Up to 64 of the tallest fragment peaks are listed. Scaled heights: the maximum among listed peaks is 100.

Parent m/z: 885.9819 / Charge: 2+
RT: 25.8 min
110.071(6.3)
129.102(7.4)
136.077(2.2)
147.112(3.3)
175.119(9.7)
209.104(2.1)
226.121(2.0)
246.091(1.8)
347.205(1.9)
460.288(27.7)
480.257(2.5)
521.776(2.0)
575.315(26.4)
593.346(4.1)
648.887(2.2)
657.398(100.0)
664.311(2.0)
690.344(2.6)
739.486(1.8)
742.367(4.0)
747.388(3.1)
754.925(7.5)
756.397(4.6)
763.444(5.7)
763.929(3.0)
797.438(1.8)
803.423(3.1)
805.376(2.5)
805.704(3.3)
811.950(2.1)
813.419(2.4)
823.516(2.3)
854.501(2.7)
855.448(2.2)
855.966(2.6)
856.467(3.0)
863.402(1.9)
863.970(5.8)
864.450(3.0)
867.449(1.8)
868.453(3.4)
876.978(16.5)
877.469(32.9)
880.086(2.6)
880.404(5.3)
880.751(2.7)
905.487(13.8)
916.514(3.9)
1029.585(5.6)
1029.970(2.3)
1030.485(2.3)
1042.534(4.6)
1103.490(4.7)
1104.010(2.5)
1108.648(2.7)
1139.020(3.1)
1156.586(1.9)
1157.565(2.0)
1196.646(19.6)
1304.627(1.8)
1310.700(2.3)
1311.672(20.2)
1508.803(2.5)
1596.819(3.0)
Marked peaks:
ion	m/z
y1+	175.119
y3+	347.205
y4+	460.288
y5+	575.315
y6+	690.344
y7+	803.423
y8+	916.514
y9+	1029.585
y10++	593.346
y11++	657.398
y13++	763.444
b2+	246.091
b6+	742.367
b7+	855.448
b10+	1196.646
b11+	1311.672
b14+	1596.819
y11-NH3++	648.887
y13-NH3++	754.925
y14-NH3++	811.950
b13-NH3+	1508.803
precursor-H2O++	876.978
precursor-NH3++	877.469
Call: MNPDKRIIIDDLTAR
Conf.: high
Modifications: none | Chemical formula: C75H131N23O24S | Explained intensity: 70% | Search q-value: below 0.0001 | Organism: Akkermansia muciniphila | Neutral mass: 1769.949 Da

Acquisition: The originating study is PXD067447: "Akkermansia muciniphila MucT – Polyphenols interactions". The specimen is from Akkermansia muciniphila ATCC BAA-835. Recorded for this sample: strain: MucT (ATCC BAA-835); material: cells; medium: basal medium; treatment: vehicle control; time: 21 h. Proteins were digested with trypsin. Which instrument and fragmentation? Orbitrap Exploris 480 and HCD.